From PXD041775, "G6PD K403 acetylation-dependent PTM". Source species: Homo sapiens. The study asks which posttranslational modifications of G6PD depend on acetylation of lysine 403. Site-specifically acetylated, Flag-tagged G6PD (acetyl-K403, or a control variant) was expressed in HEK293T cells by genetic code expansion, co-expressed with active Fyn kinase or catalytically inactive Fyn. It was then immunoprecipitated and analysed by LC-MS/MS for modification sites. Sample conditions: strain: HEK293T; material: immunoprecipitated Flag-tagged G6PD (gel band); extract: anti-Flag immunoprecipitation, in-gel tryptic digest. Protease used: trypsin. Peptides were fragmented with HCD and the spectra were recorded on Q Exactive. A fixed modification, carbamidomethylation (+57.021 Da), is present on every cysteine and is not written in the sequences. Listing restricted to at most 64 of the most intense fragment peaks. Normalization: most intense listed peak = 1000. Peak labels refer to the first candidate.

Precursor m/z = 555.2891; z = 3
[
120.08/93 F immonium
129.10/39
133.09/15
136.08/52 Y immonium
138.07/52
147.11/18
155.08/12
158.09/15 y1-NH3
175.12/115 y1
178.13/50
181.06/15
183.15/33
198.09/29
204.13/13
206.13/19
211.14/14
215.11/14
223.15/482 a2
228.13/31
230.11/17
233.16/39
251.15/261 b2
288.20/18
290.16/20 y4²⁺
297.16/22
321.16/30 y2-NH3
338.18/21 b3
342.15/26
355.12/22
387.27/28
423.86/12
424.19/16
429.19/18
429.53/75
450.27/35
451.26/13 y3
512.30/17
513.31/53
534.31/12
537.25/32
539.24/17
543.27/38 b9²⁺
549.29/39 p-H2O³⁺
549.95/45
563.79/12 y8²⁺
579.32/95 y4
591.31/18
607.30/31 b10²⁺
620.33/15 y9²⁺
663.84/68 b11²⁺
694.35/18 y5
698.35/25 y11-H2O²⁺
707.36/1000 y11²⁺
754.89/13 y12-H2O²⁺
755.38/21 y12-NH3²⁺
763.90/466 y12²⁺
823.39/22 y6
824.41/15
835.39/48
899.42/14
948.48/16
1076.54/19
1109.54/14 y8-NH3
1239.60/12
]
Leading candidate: HISSLFREDQIYR (prob. 0.99)
Chemical formula: C74H114N22O22 | Calculated monoisotopic mass: 1662.8478 Da | Precursor error: -1.4 ppm | Explained intensity: 75% | Organism: Homo sapiens | Precursor neutral mass: 1662.845 Da | Cleavage: one end was not made by the enzyme